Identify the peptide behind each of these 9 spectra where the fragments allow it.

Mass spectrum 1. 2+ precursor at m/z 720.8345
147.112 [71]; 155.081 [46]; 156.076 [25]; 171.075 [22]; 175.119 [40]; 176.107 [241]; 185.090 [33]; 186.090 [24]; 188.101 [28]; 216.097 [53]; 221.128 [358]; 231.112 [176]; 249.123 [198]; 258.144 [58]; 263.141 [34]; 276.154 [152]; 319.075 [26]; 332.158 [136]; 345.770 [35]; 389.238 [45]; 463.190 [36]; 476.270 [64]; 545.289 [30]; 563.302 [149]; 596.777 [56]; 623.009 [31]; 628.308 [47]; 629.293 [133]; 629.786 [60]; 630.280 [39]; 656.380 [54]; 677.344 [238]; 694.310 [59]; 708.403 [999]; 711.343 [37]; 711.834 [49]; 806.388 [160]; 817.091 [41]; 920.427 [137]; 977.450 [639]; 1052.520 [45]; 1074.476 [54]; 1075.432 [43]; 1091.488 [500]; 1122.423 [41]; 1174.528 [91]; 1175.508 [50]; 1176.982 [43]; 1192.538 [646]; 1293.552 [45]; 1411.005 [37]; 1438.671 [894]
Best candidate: FTTNGNENSSIEK, probability 0.99
Formula: C59H93N17O25
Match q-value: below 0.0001
Explained peaks: y1 147.112, internal-TN-CO 188.101, internal-TN 216.097, a2 221.128, b2-H2O 231.112, b2 249.123, y2-H2O 258.144, y2 276.154, b3-H2O 332.158, y3 389.238, y4 476.270, y5-H2O 545.289, y5 563.302, y11²⁺ 596.777, y6 677.344, y7 806.388, y8 920.427, y9 977.450, y10-NH3 1074.476, y10 1091.488, y11-H2O 1174.528, y11-NH3 1175.508, y11 1192.538

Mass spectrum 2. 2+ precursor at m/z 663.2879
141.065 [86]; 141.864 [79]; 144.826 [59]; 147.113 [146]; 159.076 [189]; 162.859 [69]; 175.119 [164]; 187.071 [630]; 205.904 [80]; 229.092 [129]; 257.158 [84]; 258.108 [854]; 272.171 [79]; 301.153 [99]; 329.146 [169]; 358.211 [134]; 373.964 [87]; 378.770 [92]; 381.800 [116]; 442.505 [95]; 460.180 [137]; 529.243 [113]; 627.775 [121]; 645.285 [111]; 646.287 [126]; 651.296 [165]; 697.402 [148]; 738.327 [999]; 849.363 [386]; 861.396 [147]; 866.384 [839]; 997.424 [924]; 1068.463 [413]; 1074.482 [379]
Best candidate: GEAAMQSSNSESK, probability 0.99
Formula: C50H84N16O24S
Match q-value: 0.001
Explained peaks: y1 147.113, a2 159.076, b2 187.071, b3 258.108, a4 301.153, b4 329.146, y6 651.296, y7 738.327, y8-NH3 849.363, y8 866.384, y9 997.424, y10 1068.463

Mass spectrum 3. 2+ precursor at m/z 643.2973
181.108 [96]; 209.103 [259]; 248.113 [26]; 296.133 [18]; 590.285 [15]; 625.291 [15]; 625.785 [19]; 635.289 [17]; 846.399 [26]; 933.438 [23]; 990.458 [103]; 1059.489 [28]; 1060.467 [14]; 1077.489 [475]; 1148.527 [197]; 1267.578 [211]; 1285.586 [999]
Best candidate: HASGSGAQSEAAGR, probability 0.90
Formula: C49H80N20O21
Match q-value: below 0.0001
Explained peaks: a2 181.108, b2 209.103, b3 296.133, y6 590.285, y9 846.399, y10 933.438, y11 990.458, y12-H2O 1059.489, y12-NH3 1060.467, y12 1077.489, y13 1148.527, precursor 1285.586

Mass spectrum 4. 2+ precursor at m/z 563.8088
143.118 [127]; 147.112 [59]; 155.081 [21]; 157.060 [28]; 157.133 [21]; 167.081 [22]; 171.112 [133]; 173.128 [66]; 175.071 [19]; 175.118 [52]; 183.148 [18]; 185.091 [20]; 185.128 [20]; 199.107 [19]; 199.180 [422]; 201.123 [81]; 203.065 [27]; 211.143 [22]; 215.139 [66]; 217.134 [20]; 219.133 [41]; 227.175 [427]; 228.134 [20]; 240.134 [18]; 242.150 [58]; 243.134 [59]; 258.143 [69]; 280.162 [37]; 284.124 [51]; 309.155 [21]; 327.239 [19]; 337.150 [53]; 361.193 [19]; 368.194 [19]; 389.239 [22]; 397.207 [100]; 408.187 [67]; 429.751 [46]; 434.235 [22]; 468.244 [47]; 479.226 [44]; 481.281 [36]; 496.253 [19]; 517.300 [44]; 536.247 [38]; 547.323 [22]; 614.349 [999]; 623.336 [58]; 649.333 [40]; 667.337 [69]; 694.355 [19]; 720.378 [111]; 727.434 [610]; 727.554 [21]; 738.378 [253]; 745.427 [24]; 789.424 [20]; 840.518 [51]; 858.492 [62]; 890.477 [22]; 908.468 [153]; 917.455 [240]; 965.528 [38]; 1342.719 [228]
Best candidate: LEQGPAAAIGLS, probability 0.60
Explained peaks: y2-H2O 201.123, a2 215.139, y2 219.133, b2 243.134, y3-H2O 258.143, y4 389.239, b7-H2O 649.333, b7 667.337, b8-H2O 720.378, b8 738.378, b10-H2O 890.477, b10 908.468

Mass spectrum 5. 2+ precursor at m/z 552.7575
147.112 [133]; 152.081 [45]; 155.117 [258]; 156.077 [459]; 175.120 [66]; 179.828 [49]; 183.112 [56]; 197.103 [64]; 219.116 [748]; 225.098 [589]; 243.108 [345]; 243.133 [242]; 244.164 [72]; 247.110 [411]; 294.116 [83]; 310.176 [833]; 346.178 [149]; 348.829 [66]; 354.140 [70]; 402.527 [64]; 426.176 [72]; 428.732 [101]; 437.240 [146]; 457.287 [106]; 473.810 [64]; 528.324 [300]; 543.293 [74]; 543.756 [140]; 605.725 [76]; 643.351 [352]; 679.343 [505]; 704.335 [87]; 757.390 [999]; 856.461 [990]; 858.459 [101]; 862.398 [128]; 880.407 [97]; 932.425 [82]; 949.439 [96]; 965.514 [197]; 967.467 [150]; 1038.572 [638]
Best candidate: HSSNPPLESH, probability 0.99
Formula: C46H69N15O17
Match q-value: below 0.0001
Explained peaks: y1 156.077, a2 197.103, b2 225.098, y2 243.108, b3-H2O 294.116, y3-H2O 354.140, b4 426.176, internal-PPLE 437.240, precursor-H2O²⁺ 543.756, y6 679.343, b8 862.398, y8 880.407, b9-NH3 932.425, b9 949.439, y9 967.467

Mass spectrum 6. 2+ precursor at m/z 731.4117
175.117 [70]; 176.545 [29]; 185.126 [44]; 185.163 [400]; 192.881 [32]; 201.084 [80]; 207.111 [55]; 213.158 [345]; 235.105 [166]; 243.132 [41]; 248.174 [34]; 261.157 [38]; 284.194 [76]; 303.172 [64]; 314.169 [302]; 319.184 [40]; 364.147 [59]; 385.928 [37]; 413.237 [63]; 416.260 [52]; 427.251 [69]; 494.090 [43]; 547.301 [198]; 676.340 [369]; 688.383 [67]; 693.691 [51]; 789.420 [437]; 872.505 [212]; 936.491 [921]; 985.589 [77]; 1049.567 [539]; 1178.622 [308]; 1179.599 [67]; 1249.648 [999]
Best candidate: VLAELFLEMLQR, probability 0.99
Formula: C67H112N16O18S
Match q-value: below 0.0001
Explained peaks: y1 175.117, internal-LA 185.126, a2 185.163, internal-AE 201.084, b2 213.158, internal-EL 243.132, internal-LF 261.157, b3 284.194, y2 303.172, internal-LAE 314.169, b4 413.237, y3 416.260, internal-LAEL 427.251, y4 547.301, y5 676.340, y6 789.420, y7 936.491, y8 1049.567, y9 1178.622, y10 1249.648

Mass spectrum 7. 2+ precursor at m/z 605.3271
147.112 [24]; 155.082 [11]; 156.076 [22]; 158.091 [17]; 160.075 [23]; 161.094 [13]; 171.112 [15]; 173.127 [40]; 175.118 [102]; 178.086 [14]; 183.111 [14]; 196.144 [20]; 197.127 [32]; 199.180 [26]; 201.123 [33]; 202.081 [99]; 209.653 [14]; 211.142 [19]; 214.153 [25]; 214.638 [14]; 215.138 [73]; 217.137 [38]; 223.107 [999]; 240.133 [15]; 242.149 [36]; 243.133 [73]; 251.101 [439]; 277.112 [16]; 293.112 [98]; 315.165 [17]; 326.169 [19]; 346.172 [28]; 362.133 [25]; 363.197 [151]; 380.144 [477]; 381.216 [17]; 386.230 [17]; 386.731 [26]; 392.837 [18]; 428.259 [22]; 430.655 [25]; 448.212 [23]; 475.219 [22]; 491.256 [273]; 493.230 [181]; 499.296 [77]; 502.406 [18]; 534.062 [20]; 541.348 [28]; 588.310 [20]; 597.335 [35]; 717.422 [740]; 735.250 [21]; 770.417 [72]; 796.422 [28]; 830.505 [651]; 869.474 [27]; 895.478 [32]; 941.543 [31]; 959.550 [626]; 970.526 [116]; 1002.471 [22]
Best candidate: SYELILQSTR, probability 0.99
Formula: C53H88N14O18
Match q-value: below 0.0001
Explained peaks: y1-NH3 158.091, y1 175.118, internal-LQ-CO 214.153, internal-EL-CO 215.138, a2 223.107, internal-LQ 242.149, internal-EL 243.133, b2 251.101, internal-YE 293.112, y3-NH3 346.172, b3-H2O 362.133, y3 363.197, b3 380.144, b4-H2O 475.219, y4 491.256, b4 493.230, y6 717.422, y7 830.505, y8-H2O 941.543, y8 959.550

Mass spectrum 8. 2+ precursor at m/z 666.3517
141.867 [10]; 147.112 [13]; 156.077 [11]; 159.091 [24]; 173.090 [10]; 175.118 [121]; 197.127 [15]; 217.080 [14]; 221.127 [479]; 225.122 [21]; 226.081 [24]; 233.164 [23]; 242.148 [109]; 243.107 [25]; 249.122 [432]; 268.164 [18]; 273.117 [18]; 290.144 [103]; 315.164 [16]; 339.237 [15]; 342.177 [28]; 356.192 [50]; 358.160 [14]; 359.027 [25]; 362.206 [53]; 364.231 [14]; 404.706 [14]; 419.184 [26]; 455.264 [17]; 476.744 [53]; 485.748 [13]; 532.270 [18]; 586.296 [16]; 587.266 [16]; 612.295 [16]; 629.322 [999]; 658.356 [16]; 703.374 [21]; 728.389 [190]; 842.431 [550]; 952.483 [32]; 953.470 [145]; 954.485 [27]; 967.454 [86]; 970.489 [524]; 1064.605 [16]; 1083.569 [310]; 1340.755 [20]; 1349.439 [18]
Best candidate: TFIQNVPLEDR, probability 0.99
Formula: C59H94N16O19
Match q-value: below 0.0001
Explained peaks: y1 175.118, internal-VP 197.127, a2 221.127, internal-IQ 242.148, internal-QN 243.107, b2 249.122, y2-NH3 273.117, y2 290.144, y5²⁺ 315.164, internal-QNV 342.177, internal-IQN 356.192, internal-LED 358.160, b3 362.206, y3 419.184, y8-H2O²⁺ 476.744, y8²⁺ 485.748, y4 532.270, b5-H2O 586.296, y5-NH3 612.295, y5 629.322, b6 703.374, y6 728.389, y7 842.431, y8-H2O 952.483, y8-NH3 953.470, y8 970.489, y9 1083.569

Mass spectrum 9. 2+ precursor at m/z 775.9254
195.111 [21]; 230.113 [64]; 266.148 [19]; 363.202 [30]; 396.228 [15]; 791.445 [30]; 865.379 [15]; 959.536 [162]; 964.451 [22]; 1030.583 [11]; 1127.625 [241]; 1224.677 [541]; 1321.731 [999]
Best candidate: TQPPPAPAPHATLPR, probability 0.90
Formula: C70H111N21O19
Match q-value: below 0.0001
Explained peaks: internal-PP 195.111, b2 230.113, internal-PPA 266.148, internal-PPPA 363.202, y7²⁺ 396.228, y7 791.445, y9 959.536, y11 1127.625, y12 1224.677, y13 1321.731

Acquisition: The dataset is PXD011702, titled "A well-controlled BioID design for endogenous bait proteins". Species sampled: Homo sapiens. HCT116 cells, doxorubicin 1 µM and biotin 50 µM for 24 h, RIPA lysis, streptavidin bead enrichment of biotinylated proteins, on-bead trypsin digestion, label-free LC-MS/MS on Q Exactive (HCD). Enzymatic digestion was performed using trypsin. Instrument used: Q Exactive. Fragments with a clear isotope pattern were recalculated as singly charged ions.